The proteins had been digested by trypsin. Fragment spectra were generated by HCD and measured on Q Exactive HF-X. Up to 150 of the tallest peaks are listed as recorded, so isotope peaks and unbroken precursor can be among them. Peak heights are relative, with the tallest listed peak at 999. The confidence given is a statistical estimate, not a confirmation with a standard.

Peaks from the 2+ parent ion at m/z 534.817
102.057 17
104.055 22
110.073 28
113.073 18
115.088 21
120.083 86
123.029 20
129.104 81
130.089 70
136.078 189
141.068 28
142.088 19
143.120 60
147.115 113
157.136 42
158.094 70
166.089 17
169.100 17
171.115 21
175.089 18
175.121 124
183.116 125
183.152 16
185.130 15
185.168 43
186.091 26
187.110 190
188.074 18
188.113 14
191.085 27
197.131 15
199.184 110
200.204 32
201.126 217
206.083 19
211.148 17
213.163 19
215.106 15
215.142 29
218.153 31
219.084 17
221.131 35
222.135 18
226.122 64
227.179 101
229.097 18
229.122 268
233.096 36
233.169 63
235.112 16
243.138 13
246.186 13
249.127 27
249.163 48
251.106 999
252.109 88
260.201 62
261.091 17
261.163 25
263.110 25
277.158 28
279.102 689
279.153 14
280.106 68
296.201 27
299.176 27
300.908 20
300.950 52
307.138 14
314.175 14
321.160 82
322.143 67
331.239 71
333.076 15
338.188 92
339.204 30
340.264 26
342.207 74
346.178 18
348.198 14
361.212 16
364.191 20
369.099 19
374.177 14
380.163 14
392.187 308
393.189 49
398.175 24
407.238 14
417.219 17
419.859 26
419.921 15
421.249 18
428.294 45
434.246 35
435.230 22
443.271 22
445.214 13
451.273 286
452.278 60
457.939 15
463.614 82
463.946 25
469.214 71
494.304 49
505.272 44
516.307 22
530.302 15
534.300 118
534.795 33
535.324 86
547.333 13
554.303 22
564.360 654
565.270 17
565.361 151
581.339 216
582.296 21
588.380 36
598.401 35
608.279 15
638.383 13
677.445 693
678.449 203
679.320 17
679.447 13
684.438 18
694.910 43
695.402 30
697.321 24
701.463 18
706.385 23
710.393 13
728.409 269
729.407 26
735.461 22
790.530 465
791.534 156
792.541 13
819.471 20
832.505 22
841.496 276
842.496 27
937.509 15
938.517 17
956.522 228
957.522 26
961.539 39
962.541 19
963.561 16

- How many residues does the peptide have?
  Length: 8 residues.

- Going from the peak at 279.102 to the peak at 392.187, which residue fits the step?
  Taking the difference yields 113.085, in agreement with leucine or isoleucine (L/I), residue mass 113.084.

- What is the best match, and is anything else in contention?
  DYLLIIYR (0.99)

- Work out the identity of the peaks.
  136.078 Y immonium, 158.094 y1-NH3, 175.121 y1, 199.184 LL-CO internal, 227.179 LL internal, 249.163 YL-CO internal, 251.106 a2, 252.109 a2 M+1, 261.091 b2-H2O, 277.158 YL internal, 279.102 b2, 280.106 b2 M+1, 321.160 y2-NH3, 338.188 y2, 340.264 LLI internal, 364.191 a3, 374.177 b3-H2O, 392.187 b3, 393.189 b3 M+1, 434.246 y3-NH3, 451.273 y3, 452.278 y3 M+1, 505.272 b4, 547.333 y4-NH3, 564.360 y4, 565.361 y4 M+1, 677.445 y5, 678.449 y5 M+1, 679.447 y5 M+2, 790.530 y6, 791.534 y6 M+1, 792.541 y6 M+2

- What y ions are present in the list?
  y1, y2, y3, y4, y5 and y6.

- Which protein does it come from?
  Transcription-repair-coupling factor (mfd, A0A2X0SDE7, Brochothrix thermosphacta), residues 531 to 538.